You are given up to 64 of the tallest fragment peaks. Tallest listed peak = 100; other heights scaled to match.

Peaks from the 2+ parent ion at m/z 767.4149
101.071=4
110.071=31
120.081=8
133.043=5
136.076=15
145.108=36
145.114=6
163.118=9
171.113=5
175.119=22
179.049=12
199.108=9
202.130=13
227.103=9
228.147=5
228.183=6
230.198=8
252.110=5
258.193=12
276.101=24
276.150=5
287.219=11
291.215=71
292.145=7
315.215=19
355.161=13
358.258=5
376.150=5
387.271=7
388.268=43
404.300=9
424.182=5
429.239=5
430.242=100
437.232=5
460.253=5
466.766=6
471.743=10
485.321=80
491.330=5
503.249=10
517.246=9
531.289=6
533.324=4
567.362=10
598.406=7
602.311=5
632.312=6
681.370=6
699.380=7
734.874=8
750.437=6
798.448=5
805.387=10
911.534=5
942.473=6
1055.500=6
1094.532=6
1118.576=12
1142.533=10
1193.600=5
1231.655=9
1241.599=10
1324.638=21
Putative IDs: {"[iTRAQ4plex]-GLDPYN[Deamidated]MLPPK[iTRAQ4plex]": 0.90}
PTMs: an iTRAQ 4-plex tag on the N-terminus, deamidation on N6 and an iTRAQ 4-plex tag on K11
Calculated monoisotopic mass: 1532.8152 Da
Mass error: +0.0 ppm
Cleavages seen: 8 of 10
Explained peaks:
- Imm-Y, 136.076
- cleaved tag, 145.108
- b(1), 202.130
- a(2), 287.219
- y(1), 291.215
- b(2), 315.215
- internal DPY, 376.150
- y(2), 388.268
- b(3), 430.242
- y(3), 485.321
- y(4), 598.406
- b(6), 805.387

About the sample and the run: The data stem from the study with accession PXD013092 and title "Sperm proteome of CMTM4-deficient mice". Sample: Mus musculus. Sample conditions: material: sperm; itraq mix: Cmtm4 knockout and wild type. The digestion used trypsin. Mass spectrometer used: Q Exactive.